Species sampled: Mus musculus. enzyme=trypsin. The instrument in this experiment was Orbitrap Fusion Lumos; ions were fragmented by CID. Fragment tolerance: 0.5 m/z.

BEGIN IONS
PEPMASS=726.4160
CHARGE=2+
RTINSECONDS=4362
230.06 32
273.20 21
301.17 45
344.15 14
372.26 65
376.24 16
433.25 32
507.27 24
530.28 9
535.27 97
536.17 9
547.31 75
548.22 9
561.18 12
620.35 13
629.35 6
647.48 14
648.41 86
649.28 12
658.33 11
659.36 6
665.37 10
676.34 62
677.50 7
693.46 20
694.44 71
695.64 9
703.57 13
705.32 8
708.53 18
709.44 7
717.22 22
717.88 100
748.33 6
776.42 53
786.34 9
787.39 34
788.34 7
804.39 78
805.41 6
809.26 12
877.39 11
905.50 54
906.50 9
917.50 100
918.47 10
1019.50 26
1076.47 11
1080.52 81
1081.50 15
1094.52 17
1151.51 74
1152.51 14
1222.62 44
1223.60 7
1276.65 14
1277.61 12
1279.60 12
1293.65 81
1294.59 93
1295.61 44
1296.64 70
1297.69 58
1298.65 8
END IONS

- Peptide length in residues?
  The peptide is 9 residues long.

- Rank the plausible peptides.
  [TMT6plex]-AAYLQENGK[TMT6plex]
How sure: 0.99

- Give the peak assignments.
  y1 at 376.24 | y2 at 433.25 | y3 at 547.31 | y4 at 676.34 | y5 at 804.39 | y6 at 917.50 | y7 at 1080.52 | y8 at 1151.51 | b1 at 301.17 | b2 at 372.26 | b3 at 535.27 | b4 at 648.41 | b5 at 776.42 | b6 at 905.50 | b7 at 1019.50 | b8 at 1076.47 | y3-17 at 530.28 | y4-18 at 658.33 | y5-18 at 786.34 | a1 at 273.20 | a2 at 344.15 | a3 at 507.27 | a4 at 620.35 | a5 at 748.33 | precursor-18^2 at 717.22 | b3 M+1 at 536.17 | y3 M+1 at 548.22 | b4 M+1 at 649.28 | y4 M+1 at 677.50 | y5 M+1 at 805.41 | b6 M+1 at 906.50 | y6 M+1 at 918.47 | y7 M+1 at 1081.50 | y8 M+1 at 1152.51

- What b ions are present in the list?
  b1, b2, b3, b4, b5, b6, b7 and b8.

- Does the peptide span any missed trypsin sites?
  Missed sites: 0.

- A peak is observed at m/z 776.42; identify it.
  Ion b5 is the peak at m/z 776.42: the first 5 residues (AAYLQ), charge 1+.

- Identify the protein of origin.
  Annexin A1 (Anxa1, P10107), residues 82 to 90.